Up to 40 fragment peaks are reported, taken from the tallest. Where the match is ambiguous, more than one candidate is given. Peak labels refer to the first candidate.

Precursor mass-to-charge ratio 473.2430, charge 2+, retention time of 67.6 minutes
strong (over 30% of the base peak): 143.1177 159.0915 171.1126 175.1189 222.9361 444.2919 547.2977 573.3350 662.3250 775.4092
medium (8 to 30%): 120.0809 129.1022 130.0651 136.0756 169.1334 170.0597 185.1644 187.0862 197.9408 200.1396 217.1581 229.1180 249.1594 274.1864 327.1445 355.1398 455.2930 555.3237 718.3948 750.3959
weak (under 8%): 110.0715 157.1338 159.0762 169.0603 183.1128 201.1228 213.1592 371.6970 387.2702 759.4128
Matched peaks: y1 = 175.1189; y2 = 274.1864; y3 = 387.2702; y4 = 444.2919; y5 = 573.3350; y6 = 759.4128; y5-H2O = 555.3237; y6-NH3^2+ = 371.6970; b2-H2O = 169.0603; b3-H2O = 355.1398; a2 = 159.0762; Imm-W = 159.0915
Top hit: EGWEGLVR
Estimated probability: 0.99
Modifications: none | Formula: C42H64N12O13 | Calculated mass: 944.4716 Da | Mass error: -0.1 ppm | Explained intensity: 34% | Bonds covered: 6 of 7 | Protein's organism: Phaffia rhodozyma | Observed mass: 944.471 Da | Order taken from the database: E1-G2

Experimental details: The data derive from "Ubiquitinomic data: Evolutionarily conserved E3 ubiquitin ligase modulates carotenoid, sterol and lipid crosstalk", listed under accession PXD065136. Taxon: Phaffia rhodozyma. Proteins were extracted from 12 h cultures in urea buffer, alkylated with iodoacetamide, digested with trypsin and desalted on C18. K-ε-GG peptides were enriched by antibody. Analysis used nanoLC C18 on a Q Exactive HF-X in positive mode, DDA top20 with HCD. The sample: strain: CBS 6938; material: cells; time: 12 h culture; extract: K-ε-GG ubiquitin remnant peptide enrichment. Proteins were cut into peptides with trypsin. Instrument: Q Exactive HF-X (fragmentation by HCD).